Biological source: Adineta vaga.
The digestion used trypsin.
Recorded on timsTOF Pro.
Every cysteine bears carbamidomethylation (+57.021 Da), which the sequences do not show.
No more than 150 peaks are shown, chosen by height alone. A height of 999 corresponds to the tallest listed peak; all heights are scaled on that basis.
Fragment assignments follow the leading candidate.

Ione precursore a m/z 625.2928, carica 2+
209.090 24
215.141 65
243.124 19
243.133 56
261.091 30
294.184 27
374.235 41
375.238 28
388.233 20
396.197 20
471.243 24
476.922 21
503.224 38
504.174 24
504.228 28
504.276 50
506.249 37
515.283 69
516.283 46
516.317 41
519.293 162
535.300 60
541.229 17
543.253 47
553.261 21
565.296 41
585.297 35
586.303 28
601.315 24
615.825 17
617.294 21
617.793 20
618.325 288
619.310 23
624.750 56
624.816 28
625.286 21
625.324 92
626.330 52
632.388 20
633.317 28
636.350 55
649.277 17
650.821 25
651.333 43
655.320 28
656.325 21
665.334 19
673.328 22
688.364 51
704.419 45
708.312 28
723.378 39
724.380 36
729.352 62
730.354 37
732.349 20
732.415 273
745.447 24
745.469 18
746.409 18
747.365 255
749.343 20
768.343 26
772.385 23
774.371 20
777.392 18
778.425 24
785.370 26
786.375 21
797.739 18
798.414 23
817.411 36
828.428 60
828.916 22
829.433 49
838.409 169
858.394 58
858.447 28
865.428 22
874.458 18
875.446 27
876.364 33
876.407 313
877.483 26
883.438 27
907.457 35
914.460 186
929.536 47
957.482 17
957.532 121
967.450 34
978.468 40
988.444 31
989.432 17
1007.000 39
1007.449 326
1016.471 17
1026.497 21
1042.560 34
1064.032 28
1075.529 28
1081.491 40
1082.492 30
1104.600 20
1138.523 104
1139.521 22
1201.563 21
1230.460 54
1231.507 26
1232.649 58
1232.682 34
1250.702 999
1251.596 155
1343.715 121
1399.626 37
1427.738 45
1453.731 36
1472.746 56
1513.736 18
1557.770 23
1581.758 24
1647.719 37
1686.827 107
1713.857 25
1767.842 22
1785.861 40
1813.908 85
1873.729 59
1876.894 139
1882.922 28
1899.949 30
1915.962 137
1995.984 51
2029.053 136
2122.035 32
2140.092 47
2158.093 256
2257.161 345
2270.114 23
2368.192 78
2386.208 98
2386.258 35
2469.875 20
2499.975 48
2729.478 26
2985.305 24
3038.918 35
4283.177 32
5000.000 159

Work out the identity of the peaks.
504.276 = y4 | 618.325 = y5 +N | 747.365 = y6 +E | 876.407 = y7 +E | 1007.449 = y8 +M | 243.133 = b2 +EL | 503.224 = b4 +ME | 729.352 = y6-H2O | 858.394 = y7-H2O | 989.432 = y8-H2O | 215.141 = a2 | 730.354 = y6-H2O M+1

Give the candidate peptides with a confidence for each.
ELMEENESLR
Confidence: secure, 99%
Further peaks fit a co-eluting peptide: HRPDLIPQFK, 2+, precursor 625.86. Ions: 294.184 = y2 | 506.249 = b4 | 519.293 = y4 | 732.415 = b6 | 957.532 = b8 | 1104.600 = b9